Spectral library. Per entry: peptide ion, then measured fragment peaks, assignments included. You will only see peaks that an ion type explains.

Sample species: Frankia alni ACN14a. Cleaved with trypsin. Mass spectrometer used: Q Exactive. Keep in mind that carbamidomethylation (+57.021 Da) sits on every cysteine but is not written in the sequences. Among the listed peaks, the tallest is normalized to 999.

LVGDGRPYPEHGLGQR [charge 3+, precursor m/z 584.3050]
[
mz[143.12]=69 internal-GL-CO
mz[171.11]=18 internal-GL
mz[175.12]=68 y1
mz[185.16]=543 a2
mz[213.16]=91 b2
mz[214.13]=21 internal-GR
mz[334.18]=85 y6 2+
mz[360.20]=32 y3
mz[386.18]=48 internal-GDGR
mz[447.23]=31 y8 2+
mz[473.29]=35 y4
mz[530.31]=170 y5
mz[546.61]=55 y15 3+
mz[577.29]=21 y10 2+
mz[611.31]=18 b11 2+
mz[667.36]=105 y6
mz[674.85]=15 y12-H2O 2+
mz[675.34]=36 y12-NH3 2+
mz[683.85]=554 y12 2+
mz[732.85]=16 y13-NH3 2+
mz[741.36]=45 y13 2+
mz[760.87]=53 y14-H2O 2+
mz[761.37]=77 y14-NH3 2+
mz[769.88]=999 y14 2+
mz[796.41]=22 y7
mz[810.40]=27 y15-H2O 2+
mz[810.90]=30 y15-NH3 2+
mz[819.41]=341 y15 2+
mz[830.45]=19 a8
mz[858.44]=30 b8
mz[893.46]=54 y8
mz[1056.54]=25 a10
mz[1084.54]=72 b10
mz[1153.58]=92 y10
]
Probability: 0.99

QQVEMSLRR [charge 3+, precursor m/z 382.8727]
[
mz[84.04]=428 E-H2O immonium
mz[86.10]=383 L/I immonium
mz[101.07]=110 a1
mz[102.06]=122 E immonium
mz[104.05]=117 M immonium
mz[112.09]=101 R-NH3 immonium
mz[175.12]=466 y1
mz[183.11]=94 internal-SL-H2O
mz[201.12]=103 internal-SL
mz[229.12]=73 internal-VE
mz[239.11]=117 b2-H2O
mz[240.10]=256 b2-NH3
mz[266.17]=139 y4 2+
mz[314.19]=49 y2-NH3
mz[331.69]=533 y5 2+
mz[338.18]=40 b3-H2O
mz[376.87]=999 p-H2O 3+
mz[387.21]=292 y6-H2O 2+
mz[396.21]=654 y6 2+
mz[427.28]=54 y3-NH3
mz[445.75]=794 y7 2+
mz[467.22]=86 b4-H2O
mz[486.75]=46 b8 2+
mz[500.77]=41 y8-H2O 2+
mz[501.26]=294 y8-NH3 2+
mz[509.78]=85 y8 2+
mz[514.31]=143 y4-NH3
mz[531.33]=39 y4
mz[645.35]=78 y5-NH3
mz[774.39]=45 y6-NH3
]
Probability: 0.99

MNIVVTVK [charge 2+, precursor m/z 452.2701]
[
mz[72.08]=95 V immonium
mz[74.06]=23 T immonium
mz[84.08]=29 K-NH3 immonium
mz[86.10]=69 L/I immonium
mz[104.05]=999 M immonium
mz[129.10]=76 y1-H2O
mz[130.09]=64 y1-NH3
mz[147.11]=200 y1
mz[173.13]=30 internal-VT-CO
mz[183.11]=20 internal-VT-H2O
mz[185.17]=27 internal-IV-CO
mz[199.14]=23 internal-VV
mz[200.14]=77 internal-NI-CO
mz[201.12]=45 internal-VT
mz[213.16]=68 internal-IV
mz[218.10]=46 a2
mz[228.13]=81 internal-NI
mz[228.17]=24 y2-H2O
mz[229.06]=150 b2-NH3
mz[246.09]=506 b2
mz[246.18]=150 y2
mz[282.18]=109 internal-VVT-H2O
mz[300.19]=67 internal-VVT
mz[312.23]=31 internal-IVV
mz[327.20]=71 internal-NIV
mz[342.15]=30 b3-NH3
mz[347.23]=219 y3
mz[359.18]=62 b3
mz[413.28]=29 internal-IVVT
mz[426.27]=27 internal-NIVV
mz[428.29]=34 y4-H2O
mz[446.30]=307 y4
mz[545.37]=316 y5
mz[658.45]=170 y6
mz[755.47]=28 y7-NH3
mz[772.49]=99 y7
]
Probability: 0.99

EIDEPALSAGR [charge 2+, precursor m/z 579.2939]
[
mz[84.05]=43 E-H2O immonium
mz[86.10]=115 L/I immonium
mz[88.04]=35 D immonium
mz[102.06]=145 a1
mz[129.07]=32 internal-AG
mz[141.10]=71 internal-PA-CO
mz[169.10]=112 internal-PA
mz[175.12]=93 y1
mz[215.14]=602 a2
mz[217.08]=26 internal-DE-CO
mz[225.12]=184 b2-H2O
mz[227.07]=22 internal-DE-H2O
mz[232.14]=34 y2
mz[243.13]=75 b2
mz[245.08]=269 internal-DE
mz[282.18]=18 internal-PAL
mz[303.18]=44 y3
mz[336.20]=242 y7 2+
mz[340.15]=222 b3-H2O
mz[342.13]=41 internal-DEP
mz[358.16]=47 b3
mz[390.21]=220 y4
mz[469.19]=36 b4-H2O
mz[503.30]=140 y5
mz[574.33]=123 y6
mz[653.37]=20 y7-H2O
mz[654.36]=28 y7-NH3
mz[671.38]=999 y7
mz[782.42]=34 y8-H2O
mz[800.43]=125 y8
mz[915.45]=374 y9
]
Probability: 0.99

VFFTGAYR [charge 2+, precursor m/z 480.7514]
[
mz[72.08]=586 V immonium
mz[74.06]=66 T immonium
mz[101.07]=56 internal-GA-CO
mz[112.09]=31 R-NH3 immonium
mz[120.08]=999 F immonium
mz[129.07]=27 internal-GA
mz[131.08]=44 internal-TG-CO
mz[136.08]=361 Y immonium
mz[158.09]=41 y1-NH3
mz[159.08]=39 internal-TG
mz[175.12]=256 y1
mz[219.15]=546 a2
mz[247.14]=188 b2
mz[321.16]=34 y2-NH3
mz[466.24]=159 y4
mz[567.29]=216 y5
mz[696.35]=32 y6-H2O
mz[714.36]=462 y6
mz[861.42]=63 y7
]
Probability: 0.99